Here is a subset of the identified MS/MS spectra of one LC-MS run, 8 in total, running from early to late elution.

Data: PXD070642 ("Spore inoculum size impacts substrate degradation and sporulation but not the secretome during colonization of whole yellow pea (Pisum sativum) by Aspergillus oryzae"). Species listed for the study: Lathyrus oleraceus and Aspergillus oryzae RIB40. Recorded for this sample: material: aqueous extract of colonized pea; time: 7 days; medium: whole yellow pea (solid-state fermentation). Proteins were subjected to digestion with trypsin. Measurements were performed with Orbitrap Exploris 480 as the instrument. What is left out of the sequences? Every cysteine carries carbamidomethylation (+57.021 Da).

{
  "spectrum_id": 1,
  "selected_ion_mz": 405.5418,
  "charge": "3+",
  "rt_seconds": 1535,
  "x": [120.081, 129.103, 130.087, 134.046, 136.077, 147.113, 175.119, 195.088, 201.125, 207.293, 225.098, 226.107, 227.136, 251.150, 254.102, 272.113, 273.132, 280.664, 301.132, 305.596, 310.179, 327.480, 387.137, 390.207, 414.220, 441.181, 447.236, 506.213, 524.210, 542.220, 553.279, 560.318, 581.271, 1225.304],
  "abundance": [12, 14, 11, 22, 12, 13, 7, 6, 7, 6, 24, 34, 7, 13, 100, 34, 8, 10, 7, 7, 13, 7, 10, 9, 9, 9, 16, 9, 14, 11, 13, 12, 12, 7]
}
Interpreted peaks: 129.103 y1-18; 130.087 y1-17; 136.077 immonium Y; 147.113 y1; 225.098 b2; 280.664 y4^2+; 310.179 y2; 441.181 b4; 447.236 y3; 524.210 b5-18; 542.220 b5; 560.318 y4
Peptide: SHTDTILHYK (99%)
Formula: C54H83N15O17 | Bonds covered: 7 of 9 | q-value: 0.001

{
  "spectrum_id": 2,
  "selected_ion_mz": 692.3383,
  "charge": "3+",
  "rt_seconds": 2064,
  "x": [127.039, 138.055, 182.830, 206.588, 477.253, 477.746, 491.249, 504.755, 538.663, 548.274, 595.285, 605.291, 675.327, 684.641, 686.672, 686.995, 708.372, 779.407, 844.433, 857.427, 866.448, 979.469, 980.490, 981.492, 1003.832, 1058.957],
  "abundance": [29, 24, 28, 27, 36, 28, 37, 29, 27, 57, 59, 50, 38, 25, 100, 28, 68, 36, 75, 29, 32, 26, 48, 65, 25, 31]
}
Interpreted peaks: 491.249 b9^2+; 548.274 b10^2+; 595.285 y5; 605.291 b11^2+; 675.327 b13-18^2+; 686.672 p-17^3+; 708.372 y6; 779.407 y7; 844.433 b8; 866.448 y8; 980.490 y9; 981.492 b9
Peptide: TGFVRPADHNNSAIYDAAR (90%)
Formula: C89H135N29O29 | Bonds covered: 7 of 18 | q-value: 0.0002

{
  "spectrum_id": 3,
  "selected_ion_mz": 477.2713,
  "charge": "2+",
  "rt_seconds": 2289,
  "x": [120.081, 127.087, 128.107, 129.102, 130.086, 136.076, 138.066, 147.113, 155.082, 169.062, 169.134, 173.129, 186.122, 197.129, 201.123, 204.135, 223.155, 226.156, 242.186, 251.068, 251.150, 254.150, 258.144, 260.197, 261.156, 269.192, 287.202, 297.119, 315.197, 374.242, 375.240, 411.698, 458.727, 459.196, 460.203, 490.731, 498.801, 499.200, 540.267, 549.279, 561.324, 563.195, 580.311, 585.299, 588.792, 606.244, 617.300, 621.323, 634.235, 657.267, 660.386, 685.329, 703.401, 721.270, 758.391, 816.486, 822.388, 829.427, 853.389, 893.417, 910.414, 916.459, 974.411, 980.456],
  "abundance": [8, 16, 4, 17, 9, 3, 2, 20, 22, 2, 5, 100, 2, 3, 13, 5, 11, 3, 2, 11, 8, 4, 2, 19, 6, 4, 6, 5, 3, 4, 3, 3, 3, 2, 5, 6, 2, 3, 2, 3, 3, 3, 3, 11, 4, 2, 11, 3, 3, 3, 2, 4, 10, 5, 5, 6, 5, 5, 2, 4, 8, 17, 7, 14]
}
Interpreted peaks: 129.102 y1-18; 130.086 y1-17; 147.113 y1; 186.122 y2-18; 204.135 y2; 223.155 a2; 251.150 b2; 261.156 y3; 374.242 y4; 580.311 b5; 703.401 y7; 816.486 y8
Peptide: HLSLELGGK (99%)
Formula: C42H72N12O13 | Bonds covered: 6 of 8 | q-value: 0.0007

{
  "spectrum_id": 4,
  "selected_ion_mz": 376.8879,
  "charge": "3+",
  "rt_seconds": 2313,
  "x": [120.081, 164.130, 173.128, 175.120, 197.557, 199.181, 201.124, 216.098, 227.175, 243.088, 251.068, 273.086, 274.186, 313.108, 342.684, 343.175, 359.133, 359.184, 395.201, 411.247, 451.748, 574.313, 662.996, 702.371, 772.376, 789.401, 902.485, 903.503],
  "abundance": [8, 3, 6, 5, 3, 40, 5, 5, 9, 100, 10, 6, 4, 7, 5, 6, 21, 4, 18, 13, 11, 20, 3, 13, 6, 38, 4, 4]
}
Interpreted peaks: 173.128 int. LS-28; 175.120 y1; 199.181 a2; 201.124 int. LS; 216.098 int. SQ; 227.175 b2; 274.186 y2; 343.175 y5-17^2+; 395.201 y6^2+; 411.247 y3; 451.748 y7^2+; 574.313 y4; 702.371 y5; 772.376 y6-17; 789.401 y6; 902.485 y7
Peptide: IILSQYHVR (99%)
Formula: C52H85N15O13 | Bonds covered: 7 of 8 | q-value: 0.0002

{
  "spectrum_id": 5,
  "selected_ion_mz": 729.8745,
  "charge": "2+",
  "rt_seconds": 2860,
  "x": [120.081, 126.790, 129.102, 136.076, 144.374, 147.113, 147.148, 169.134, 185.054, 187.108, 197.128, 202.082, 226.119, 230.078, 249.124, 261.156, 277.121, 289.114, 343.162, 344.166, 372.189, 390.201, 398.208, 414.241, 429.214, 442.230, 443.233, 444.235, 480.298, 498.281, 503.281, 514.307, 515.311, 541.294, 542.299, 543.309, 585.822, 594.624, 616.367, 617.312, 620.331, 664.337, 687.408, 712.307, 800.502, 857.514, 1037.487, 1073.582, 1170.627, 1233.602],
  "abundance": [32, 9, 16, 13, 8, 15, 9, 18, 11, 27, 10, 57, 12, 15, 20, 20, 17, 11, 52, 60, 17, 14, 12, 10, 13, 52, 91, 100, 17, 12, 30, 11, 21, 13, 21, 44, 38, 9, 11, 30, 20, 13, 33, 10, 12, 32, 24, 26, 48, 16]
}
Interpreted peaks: 129.102 y1-18; 147.113 y1; 185.054 b2-17; 202.082 b2; 261.156 y2; 289.114 b3; 372.189 y3-18; 390.201 y3; 503.281 y4; 585.822 y11^2+; 616.367 y5; 620.331 y12-18^2+; 687.408 y6; 857.514 y8; 1073.582 y10; 1170.627 y11
Peptide: SNSPSEGIAIIENK (99%)
Formula: C61H103N17O24 | Bonds covered: 10 of 13 | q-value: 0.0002

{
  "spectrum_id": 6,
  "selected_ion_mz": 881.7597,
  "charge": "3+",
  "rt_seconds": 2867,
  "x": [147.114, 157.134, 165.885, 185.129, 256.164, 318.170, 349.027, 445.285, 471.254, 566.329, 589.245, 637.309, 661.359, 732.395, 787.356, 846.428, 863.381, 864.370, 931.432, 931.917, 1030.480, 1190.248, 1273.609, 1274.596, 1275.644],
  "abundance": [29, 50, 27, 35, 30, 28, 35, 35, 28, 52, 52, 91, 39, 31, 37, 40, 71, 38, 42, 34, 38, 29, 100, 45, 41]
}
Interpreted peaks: 147.114 y1; 157.134 a2; 185.129 b2; 256.164 b3; 445.285 y4; 471.254 b6; 566.329 b7-18; 637.309 y12^2+; 661.359 y6; 732.395 y7; 846.428 y8; 931.432 y18^2+; 1030.480 y20^2+; 1273.609 y12
Peptide: AIAAGSLPTPTTSSDPSDQNATDNLAK (90%)
Formula: C109H179N31O45 | Bonds covered: 11 of 26 | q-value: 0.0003

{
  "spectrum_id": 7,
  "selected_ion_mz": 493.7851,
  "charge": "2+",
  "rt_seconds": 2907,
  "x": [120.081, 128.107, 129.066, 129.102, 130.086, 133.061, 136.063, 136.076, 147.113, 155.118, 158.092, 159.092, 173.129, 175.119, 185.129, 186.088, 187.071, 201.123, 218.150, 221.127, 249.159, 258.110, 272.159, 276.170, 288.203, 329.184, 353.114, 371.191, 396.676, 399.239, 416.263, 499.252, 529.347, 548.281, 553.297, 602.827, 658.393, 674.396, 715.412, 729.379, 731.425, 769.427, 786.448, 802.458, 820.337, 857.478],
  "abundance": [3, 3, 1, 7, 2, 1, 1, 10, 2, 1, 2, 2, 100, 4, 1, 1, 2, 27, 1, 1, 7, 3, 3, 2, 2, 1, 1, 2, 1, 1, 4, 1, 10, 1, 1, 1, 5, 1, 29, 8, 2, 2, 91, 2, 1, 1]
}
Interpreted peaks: 129.066 int. AG; 158.092 y1-17; 173.129 a2; 175.119 y1; 185.129 int. IA; 187.071 int. GE; 201.123 b2; 258.110 int. AGE; 272.159 b3; 288.203 y2; 329.184 b4; 371.191 int. ELQ; 399.239 y3-17; 416.263 y3; 529.347 y4; 553.297 b6-18; 658.393 y5; 715.412 y6; 769.427 y7-17; 786.448 y7
Peptide: SIAGELQLR (99%)
Formula: C42H75N13O14 | Bonds covered: 7 of 8 | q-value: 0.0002

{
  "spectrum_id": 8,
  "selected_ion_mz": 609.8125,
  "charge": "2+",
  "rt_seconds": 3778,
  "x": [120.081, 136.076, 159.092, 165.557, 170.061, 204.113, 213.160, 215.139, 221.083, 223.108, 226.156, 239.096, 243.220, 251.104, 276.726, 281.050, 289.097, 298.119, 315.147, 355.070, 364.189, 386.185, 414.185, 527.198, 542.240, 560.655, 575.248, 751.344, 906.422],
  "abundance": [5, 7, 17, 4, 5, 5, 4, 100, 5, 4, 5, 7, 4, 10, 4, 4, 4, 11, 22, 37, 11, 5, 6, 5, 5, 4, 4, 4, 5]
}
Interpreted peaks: 136.076 immonium Y; 213.160 int. LV; 215.139 y2; 223.108 a2; 251.104 b2; 289.097 int. QC; 364.189 b3; 751.344 b6
Peptide: SYLVQCPGVPV (90%)
Formula: C55H87N13O16S | Bonds covered: 4 of 10 | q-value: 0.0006